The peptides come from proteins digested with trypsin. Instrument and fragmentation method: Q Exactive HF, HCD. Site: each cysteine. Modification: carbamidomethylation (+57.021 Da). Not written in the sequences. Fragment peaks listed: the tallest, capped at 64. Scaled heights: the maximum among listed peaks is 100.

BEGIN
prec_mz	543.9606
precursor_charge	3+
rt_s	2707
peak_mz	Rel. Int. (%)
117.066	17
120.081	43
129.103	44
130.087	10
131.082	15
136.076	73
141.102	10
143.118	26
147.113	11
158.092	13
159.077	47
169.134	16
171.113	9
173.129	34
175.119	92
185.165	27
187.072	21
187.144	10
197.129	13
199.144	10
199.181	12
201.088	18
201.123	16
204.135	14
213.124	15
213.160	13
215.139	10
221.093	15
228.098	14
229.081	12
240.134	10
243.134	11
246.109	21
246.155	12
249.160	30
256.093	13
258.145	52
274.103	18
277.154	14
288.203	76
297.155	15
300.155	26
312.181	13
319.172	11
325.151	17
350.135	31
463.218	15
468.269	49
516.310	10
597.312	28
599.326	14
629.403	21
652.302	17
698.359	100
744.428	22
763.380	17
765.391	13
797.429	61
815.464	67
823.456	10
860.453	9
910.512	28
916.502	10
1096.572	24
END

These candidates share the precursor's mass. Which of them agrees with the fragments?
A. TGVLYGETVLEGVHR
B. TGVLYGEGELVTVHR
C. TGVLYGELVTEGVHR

Answer: C
b and y ion matches: 8 for A, 6 for B and 10 for C.

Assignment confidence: high, 99%
Peak assignments: {"a2": 131.082, "imm. Y": 136.076, "y1-NH3": 158.092, "b2": 159.077, "y1": 175.119, "b3-H2O": 240.134, "b3": 258.145, "int. GEL": 300.155, "y2": 312.181, "int. YGE": 350.135, "int. LYGE": 463.218, "y4": 468.269, "y5": 597.312, "y6": 698.359, "y7": 797.429, "y8": 910.512, "y10": 1096.572}